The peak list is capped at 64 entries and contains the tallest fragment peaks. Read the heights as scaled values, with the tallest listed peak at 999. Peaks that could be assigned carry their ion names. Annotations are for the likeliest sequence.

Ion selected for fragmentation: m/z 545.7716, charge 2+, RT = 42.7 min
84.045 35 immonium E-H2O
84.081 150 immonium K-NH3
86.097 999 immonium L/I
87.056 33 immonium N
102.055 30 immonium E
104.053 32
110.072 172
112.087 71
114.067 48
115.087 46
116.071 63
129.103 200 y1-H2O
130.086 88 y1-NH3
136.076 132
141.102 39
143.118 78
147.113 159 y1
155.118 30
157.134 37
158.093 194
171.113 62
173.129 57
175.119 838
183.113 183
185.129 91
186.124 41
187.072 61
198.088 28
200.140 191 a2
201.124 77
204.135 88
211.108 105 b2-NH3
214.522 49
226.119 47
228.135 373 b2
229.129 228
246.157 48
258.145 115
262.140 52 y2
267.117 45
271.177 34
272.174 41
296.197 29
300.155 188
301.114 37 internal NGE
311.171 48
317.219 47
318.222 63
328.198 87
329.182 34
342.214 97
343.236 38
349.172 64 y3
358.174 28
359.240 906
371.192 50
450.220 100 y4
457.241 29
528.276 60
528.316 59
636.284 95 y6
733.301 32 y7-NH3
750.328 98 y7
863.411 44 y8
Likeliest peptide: LNINGETSDK
Confidence: secure, 99%
Runners-up: n/a
Modified residues: none | Theoretical neutral mass: 1089.5302 Da | Precursor error: -1.4 ppm | Backbone bonds with an ion: 7 of 9 | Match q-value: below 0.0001 | Source protein: Metal-staphylopine-binding protein CntA (cntA, A0A0H3JTL0) | Residues: 404-413 | Precursor neutral mass: 1089.529 Da | Residues whose order the peaks leave open: L1-N2, G5-E6

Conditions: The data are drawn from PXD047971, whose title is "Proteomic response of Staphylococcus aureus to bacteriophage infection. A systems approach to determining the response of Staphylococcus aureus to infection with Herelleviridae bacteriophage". Sample origin: Staphylococcus aureus. Conditions of this sample: strain: SA191REV (sequence type 239); material: cells; medium: LB. The proteins underwent trypsin digestion. Mass spectrometer: Q Exactive HF.